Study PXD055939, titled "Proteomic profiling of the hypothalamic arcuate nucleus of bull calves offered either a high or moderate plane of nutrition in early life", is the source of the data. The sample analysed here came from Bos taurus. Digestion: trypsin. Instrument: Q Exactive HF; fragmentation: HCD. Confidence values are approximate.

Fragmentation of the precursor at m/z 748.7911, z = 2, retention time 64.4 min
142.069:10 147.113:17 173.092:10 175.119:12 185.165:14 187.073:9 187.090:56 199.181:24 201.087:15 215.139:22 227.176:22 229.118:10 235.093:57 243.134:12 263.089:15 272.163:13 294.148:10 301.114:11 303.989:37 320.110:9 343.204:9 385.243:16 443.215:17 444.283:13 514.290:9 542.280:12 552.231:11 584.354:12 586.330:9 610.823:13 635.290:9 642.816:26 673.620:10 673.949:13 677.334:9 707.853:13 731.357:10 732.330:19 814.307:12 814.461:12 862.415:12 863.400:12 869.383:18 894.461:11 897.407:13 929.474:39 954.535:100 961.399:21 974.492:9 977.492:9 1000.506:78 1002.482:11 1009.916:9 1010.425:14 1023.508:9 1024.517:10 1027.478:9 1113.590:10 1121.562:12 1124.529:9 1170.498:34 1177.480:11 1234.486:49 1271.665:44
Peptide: MMGSEFDFEEM[Oxidation]K
Conf.: very strong
Alternatives: none
Modifications: oxidation on M11; Theoretical neutral mass: 1495.5669 Da; Precursor error: +0.5 ppm; Matched intensity: 20%; Backbone bonds with an ion: 6 of 11; From protein: Rab GDP dissociation inhibitor beta (GDI2, P50397); Position in protein: 424-435; Taxon: Bos taurus; Stretches of unproven order: S4-E5, F6-F8
Explained peaks:
142.069 10 ?
147.113 17 y1
173.092 10 ?
175.119 12 ?
185.165 14 ?
187.073 9 ?
187.090 56 ?
199.181 24 ?
201.087 15 ?
215.139 22 ?
227.176 22 ?
229.118 10 ?
235.093 57 a2
243.134 12 ?
263.089 15 b2
272.163 13 ?
294.148 10 y2
301.114 11 ?
303.989 37 ?
320.110 9 b3
343.204 9 ?
385.243 16 ?
443.215 17 ?
444.283 13 ?
514.290 9 ?
542.280 12 ?
552.231 11 y4
584.354 12 ?
586.330 9 ?
610.823 13 ?
635.290 9 ?
642.816 26 ?
673.620 10 ?
673.949 13 ?
677.334 9 ?
707.853 13 ?
731.357 10 ?
732.330 19 ?
814.307 12 ?
814.461 12 ?
862.415 12 ?
863.400 12 ?
869.383 18 ?
894.461 11 ?
897.407 13 ?
929.474 39 ?
954.535 100 ?
961.399 21 y7
974.492 9 ?
977.492 9 ?
1000.506 78 ?
1002.482 11 ?
1009.916 9 ?
1010.425 14 ?
1023.508 9 ?
1024.517 10 ?
1027.478 9 ?
1113.590 10 ?
1121.562 12 ?
1124.529 9 ?
1170.498 34 y10-64
1177.480 11 y9
1234.486 49 y10
1271.665 44 ?
Looks chimeric with: ILTGIADTEAVAAPR [z=2] - y1 175.119; b2 227.176; b4 385.243; y6 584.354; y9 929.474; y10 1000.506; y11 1113.590; y13 1271.665